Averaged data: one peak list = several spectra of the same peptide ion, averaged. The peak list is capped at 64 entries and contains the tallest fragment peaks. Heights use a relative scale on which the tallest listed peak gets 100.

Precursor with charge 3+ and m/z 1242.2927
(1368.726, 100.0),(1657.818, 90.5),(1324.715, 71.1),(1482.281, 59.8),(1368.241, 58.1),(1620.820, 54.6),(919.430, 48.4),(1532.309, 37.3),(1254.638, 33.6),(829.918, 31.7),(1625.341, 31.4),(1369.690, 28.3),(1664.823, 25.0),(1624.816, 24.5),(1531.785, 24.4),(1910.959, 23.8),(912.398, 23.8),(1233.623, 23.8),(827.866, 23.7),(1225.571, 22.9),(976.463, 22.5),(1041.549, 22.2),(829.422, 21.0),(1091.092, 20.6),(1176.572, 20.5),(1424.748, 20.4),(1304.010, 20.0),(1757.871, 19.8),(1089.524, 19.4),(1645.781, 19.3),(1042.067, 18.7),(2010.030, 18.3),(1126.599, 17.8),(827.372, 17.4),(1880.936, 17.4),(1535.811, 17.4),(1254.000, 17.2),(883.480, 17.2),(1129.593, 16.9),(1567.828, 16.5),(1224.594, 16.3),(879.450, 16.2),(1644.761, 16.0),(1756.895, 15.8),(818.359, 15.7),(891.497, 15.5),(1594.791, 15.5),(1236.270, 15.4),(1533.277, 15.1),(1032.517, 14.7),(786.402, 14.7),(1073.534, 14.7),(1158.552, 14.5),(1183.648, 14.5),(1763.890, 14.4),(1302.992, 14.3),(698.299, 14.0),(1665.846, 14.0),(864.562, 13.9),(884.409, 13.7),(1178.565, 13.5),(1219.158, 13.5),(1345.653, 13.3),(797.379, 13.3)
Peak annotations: y7 919.430, y8 1032.517, y11 1345.653, y14 1657.818, y14(2+) 829.422, y15 1756.895, b9 976.463, b10 1089.524, b11 1176.572, b16 1645.781, b11-H2O 1158.552, parent-H2O(3+) 1236.270, y14(2+) iso1 829.918, y15 iso1 1757.871
Proposed peptide: ALMMSTNNILSPAN(deam)GEPIIVPSQDVVLGLYYM(ox)TR (very likely)
Modifications: deamidation on N14 and oxidation on M32 | Chemical formula: C164H266N40O52S3 | Calculated monoisotopic mass: 3723.8562 Da | Share of listed intensity explained: 23% | Bonds covered: 9 of 33 | Taxon: Escherichia coli

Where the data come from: The specimen is from Escherichia coli. The technique used to fragment the peptides was HCD.